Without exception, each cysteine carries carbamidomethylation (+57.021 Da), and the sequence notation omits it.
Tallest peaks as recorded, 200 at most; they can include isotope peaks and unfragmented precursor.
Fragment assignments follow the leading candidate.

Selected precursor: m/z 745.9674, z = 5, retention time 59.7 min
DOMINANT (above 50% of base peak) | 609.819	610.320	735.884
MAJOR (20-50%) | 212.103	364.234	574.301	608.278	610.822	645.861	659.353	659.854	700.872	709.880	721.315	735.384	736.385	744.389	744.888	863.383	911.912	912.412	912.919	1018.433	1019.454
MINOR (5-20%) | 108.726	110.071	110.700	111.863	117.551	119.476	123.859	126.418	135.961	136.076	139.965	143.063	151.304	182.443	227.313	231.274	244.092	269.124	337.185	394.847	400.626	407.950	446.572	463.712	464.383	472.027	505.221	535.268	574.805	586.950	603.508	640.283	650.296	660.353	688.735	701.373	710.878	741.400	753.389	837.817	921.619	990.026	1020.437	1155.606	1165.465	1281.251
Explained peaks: y4 (535.268), y5 (650.296), y9 (1018.433), y10 (1165.465), y12++ (721.315), y15++ (863.383), y16++ (911.912), y16+++ (608.278), b3 (364.234), b10++ (574.301), b11++ (609.819), b12++ (659.353), b13++ (709.880), b14++ (753.389), b13-H2O++ (700.872), internal PNG (269.124), imm H (110.071), imm Y (136.076), b10++ isotope (574.805), b11++ isotope (610.320), b11++ 2nd isotope (610.822), b12++ isotope (659.854), b12++ 2nd isotope (660.353), b13-H2O++ isotope (701.373), y16++ isotope (912.412), y16++ 2nd isotope (912.919)
Interpretation: LIHSM[Oxidation]VAHLEAVTSLAVDPNGLYLM[Oxidation]SGSHDCSIR
Probability correct: 0.90
Mods: oxidation on M5 and oxidation on M25 | Molecular formula: C159H257N45O52S3 | Monoisotopic mass: 3724.8011 Da | Backbone bonds with an ion: 13 of 33 | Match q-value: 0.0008 | Species: Homo sapiens | Precursor neutral mass: 3724.801 Da

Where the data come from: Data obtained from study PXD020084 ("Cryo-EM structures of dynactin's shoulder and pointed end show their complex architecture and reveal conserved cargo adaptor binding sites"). The sample was obtained from Homo sapiens. Purified dynactin crosslinked with BS3, acetone precipitated, reduced, alkylated, Lys-C/trypsin digested; crosslinks enriched by SCX or peptide SEC fractionation; nanoLC on 50 cm EASY-Spray column, Orbitrap Fusion Lumos data-dependent acquisition. Sample conditions: run type: fraction series; material: purified dynactin complex from brain; treatment: BS3 crosslinking; dose: 1.5 mM BS3; time: 2 hours crosslinking at 4 °C; extract: strong cation exchange crosslink enrichment; fraction: SCX fractions 24-27. Proteins were proteolysed with trypsin. The experiment used Orbitrap Fusion Lumos as its mass spectrometer.